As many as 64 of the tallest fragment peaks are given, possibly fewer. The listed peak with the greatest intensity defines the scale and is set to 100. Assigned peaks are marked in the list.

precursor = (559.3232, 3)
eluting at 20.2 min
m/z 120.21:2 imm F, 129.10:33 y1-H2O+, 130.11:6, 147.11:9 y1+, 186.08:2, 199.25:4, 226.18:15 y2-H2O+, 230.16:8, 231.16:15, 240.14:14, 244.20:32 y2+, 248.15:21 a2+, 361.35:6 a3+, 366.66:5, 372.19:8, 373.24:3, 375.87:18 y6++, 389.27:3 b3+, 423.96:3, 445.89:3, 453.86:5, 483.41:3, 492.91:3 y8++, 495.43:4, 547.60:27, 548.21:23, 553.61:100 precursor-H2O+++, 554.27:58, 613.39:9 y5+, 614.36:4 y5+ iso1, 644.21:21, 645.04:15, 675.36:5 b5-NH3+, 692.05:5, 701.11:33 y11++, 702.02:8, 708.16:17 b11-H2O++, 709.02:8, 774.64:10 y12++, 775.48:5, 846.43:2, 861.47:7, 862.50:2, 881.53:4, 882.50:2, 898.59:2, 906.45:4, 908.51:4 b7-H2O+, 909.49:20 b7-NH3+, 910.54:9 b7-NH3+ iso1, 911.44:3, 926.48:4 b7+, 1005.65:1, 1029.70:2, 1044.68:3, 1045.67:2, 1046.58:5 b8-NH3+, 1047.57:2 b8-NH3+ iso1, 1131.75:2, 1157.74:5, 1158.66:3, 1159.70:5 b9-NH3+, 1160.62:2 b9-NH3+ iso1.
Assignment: QFLFRPHHIQKPK, probability 99%
Molecular formula: C80H122N24O16
Calculated mass: 1674.9471 Da
Error: +0.4 ppm
Intensity explained: 56%
Bonds covered: 8 of 12
Organism: Homo sapiens
Neutral mass: 1674.948 Da
Order taken from the database: F4-R5, P6-H7, I9-K11

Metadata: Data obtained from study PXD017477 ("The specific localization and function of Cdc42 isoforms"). Sample species: Homo sapiens. Recorded for this sample: strain: HEK; material: cell lysate; extract: GFP-Trap immunoprecipitation, on-bead trypsin/LysC digest; time: 2 days after transfection. Proteins were digested with trypsin. These are HCD spectra acquired on Orbitrap Fusion. Fragments were measured at unit resolution, so match them within 0.5 m/z.